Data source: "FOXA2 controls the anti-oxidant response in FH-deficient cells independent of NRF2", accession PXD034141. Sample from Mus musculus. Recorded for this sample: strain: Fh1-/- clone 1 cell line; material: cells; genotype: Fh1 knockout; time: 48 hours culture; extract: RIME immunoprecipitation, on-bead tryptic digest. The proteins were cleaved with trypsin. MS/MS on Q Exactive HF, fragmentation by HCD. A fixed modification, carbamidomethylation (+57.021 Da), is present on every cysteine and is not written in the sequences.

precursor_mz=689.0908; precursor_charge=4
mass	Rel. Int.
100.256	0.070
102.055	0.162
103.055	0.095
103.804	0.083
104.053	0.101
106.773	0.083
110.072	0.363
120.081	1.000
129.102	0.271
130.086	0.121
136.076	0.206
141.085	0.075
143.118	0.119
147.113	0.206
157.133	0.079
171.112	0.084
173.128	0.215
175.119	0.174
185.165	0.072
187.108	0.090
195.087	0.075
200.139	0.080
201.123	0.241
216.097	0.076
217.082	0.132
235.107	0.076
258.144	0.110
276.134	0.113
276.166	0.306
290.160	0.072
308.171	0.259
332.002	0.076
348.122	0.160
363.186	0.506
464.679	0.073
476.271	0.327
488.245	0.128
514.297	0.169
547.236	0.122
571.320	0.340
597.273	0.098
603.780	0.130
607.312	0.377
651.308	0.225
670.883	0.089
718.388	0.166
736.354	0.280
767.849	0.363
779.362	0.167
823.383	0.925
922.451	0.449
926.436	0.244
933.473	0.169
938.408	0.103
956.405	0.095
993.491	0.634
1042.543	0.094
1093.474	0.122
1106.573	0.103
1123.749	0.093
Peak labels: 102.055: immonium E, 104.053: immonium M, 110.072: immonium H, 129.102: y1-H2O, 130.086: y1-NH3, 143.118: a2, 147.113: y1, 171.112: b2, 173.128: int(LS-CO), 187.108: int(VS), 195.087: int(GH), 201.123: int(LS), 217.082: int(SE), 258.144: y2-H2O, 290.160: b3-H2O, 308.171: b3, 348.122: int(SEM), 363.186: y3, 476.271: y4, 488.245: y9-H2O(2+), 547.236: b10(2+), 597.273: b6, 603.780: b11(2+), 607.312: y5, 736.354: y6, 767.849: b14(2+), 823.383: y7, 922.451: y8, 938.408: b9-H2O, 956.405: b9, 993.491: y9, 1093.474: b10, 1106.573: y10
Match: IGHTGMETEHIVDNILAVSEMLSEK 99%
Chemical formula: C117H193N31O41S2
Theoretical neutral mass: 2752.3412 Da
Share of listed intensity explained: 63%
Cleavages seen: 16 of 24
Source protein: Ribosomal L1 domain-containing protein 1 (Rsl1d1, Q8BVY0)
Residues: 215-239
Species: Mus musculus
Residues the ladder does not order: I1-G2, T4-M6, E7-E9, V12-N14, S23-E24